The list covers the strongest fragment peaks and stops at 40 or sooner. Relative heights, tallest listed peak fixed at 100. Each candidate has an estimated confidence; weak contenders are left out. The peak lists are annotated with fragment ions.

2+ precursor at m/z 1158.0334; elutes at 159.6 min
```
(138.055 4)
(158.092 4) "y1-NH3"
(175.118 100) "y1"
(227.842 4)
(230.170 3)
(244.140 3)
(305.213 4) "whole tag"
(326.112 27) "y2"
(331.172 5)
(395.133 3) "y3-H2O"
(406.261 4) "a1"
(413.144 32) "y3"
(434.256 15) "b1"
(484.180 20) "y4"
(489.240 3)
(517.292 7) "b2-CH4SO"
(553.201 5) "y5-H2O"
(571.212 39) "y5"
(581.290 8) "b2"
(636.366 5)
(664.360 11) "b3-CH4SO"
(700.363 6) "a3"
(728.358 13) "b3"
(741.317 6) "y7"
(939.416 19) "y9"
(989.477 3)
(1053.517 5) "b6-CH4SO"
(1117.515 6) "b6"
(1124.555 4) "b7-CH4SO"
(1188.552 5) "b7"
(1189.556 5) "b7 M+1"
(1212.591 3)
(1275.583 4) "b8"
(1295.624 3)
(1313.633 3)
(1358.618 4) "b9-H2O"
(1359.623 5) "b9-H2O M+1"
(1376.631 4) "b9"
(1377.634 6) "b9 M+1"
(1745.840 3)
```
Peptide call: (+304.21)-EM(+15.99)FPYEASTPTGISASC(+47.98)R
Confidence in the match: 0.90
PTMs: a TMTpro tag on the N-terminus, oxidation on M2 and trioxidation on C17; Elemental formula: C91[13C]7H152N22[15N]2O36S2; Bond coverage: 13 of 17; From protein: Lamina-associated polypeptide 2, isoforms beta/gamma (TMPO, P42167); Residues whose order the peaks leave open: P4-E6, P10-T11, G12-I13

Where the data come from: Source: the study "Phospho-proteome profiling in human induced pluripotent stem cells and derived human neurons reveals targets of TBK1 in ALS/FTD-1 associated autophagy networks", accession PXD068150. The sample is from Homo sapiens. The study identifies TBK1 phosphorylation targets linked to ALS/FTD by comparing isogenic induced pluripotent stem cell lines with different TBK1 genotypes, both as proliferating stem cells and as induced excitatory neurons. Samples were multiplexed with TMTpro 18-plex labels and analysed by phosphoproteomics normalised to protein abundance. Sample details: method: TMTpro 18-plex, Orbitrap HCD MS2. Peptides were generated by digestion with trypsin. How were the ions fragmented? By HCD.